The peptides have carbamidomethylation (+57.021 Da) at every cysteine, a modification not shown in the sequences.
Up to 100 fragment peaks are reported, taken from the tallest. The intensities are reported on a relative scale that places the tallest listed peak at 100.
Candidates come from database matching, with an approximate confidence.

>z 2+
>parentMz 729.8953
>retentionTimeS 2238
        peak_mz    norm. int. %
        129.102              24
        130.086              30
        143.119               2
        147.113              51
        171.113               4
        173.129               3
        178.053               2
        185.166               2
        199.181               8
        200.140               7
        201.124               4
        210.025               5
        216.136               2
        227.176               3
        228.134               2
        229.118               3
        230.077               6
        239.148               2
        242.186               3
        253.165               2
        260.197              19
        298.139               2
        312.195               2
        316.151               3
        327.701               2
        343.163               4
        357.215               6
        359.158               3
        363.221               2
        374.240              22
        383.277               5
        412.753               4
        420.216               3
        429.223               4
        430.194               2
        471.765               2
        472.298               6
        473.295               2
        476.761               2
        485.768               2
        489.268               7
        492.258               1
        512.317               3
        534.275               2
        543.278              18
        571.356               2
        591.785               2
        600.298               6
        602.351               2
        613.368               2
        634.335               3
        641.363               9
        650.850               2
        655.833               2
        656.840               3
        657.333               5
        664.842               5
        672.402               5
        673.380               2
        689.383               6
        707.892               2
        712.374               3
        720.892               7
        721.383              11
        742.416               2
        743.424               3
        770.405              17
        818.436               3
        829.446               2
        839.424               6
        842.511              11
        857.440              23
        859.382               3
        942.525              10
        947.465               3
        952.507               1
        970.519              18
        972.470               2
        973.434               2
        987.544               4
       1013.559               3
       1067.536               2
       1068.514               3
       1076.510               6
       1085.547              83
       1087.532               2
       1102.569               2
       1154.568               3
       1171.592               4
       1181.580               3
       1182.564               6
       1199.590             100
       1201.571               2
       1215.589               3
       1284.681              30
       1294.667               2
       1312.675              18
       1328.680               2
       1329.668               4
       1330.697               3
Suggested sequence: LLREEESLDNIK
Chance of being right: 99%
Chemical formula: C62H107N17O23
Calculated monoisotopic mass: 1457.7726 Da
Share of listed intensity explained: 84%
Backbone bonds with an ion: 10 of 11
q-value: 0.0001
Fragment ions: y1-18 129.102, y1-17 130.086, y1 147.113, internal SL-28 173.129, a2 199.181, internal NI-28 200.140, internal SL 201.124, b2 227.176, internal NI 228.134, internal LD 229.118, internal DN 230.077, y2-18 242.186, y2 260.197, internal SLD-18 298.139, internal SLD 316.151, internal LDN 343.163, y3-17 357.215, y3 374.240, b3 383.277, b7-18^2 420.216, b7^2 429.223, internal SLDN 430.194, b8-18^2 476.761, b8^2 485.768, y4 489.268, b4 512.317, b9-18^2 534.275, b9^2 543.278, b10-17^2 591.785, b10^2 600.298, y5 602.351, a5 613.368, b5 641.363, b11^2 656.840, y11-17^2 664.842, y6 689.383, prec-18^2 720.892, prec-17^2 721.383, b6 770.405, a7 829.446, b7-18 839.424, b7 857.440, a8 942.525, y8 947.465, b8-18 952.507, b8 970.519, b9-18 1067.536, b9-17 1068.514, y9 1076.510, b9 1085.547, a10 1171.592, b10-18 1181.580, b10-17 1182.564, b10 1199.590, y10-17 1215.589, a11 1284.681, b11-18 1294.667, b11 1312.675, y11-17 1328.680

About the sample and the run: The digestion used trypsin. Fragmentation was carried out by HCD, with Q Exactive as the instrument.